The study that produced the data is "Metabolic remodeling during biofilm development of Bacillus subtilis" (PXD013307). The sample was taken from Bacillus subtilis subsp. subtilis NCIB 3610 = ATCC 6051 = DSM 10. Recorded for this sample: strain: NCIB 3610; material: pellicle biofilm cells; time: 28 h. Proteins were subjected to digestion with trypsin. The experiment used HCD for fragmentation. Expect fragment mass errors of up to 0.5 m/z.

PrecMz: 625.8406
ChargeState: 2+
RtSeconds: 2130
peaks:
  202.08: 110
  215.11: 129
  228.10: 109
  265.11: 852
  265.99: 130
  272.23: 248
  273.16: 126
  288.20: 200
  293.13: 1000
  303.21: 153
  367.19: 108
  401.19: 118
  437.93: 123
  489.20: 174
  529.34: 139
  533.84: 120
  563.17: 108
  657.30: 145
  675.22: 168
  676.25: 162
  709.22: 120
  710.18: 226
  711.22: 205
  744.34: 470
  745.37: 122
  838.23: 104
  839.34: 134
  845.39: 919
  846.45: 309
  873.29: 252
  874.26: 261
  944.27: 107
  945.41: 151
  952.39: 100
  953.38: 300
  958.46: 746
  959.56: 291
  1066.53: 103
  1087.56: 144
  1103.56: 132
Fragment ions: 265.11 a2; 288.20 y2; 293.13 b2; 401.19 y3; 489.20 b4-H2O; 529.34 y4; 657.30 y5; 744.34 y6; 745.37 y6 13C; 845.39 y7; 846.45 y7 13C; 945.41 b8-H2O; 958.46 y8; 959.56 y8 13C; 1087.56 y9
Best match: YEITSQQLIR, high, 99%
Mods: none; Elemental formula: C55H91N15O18; Mass error: -0.0 ppm; Backbone bonds with an ion: 8 of 9; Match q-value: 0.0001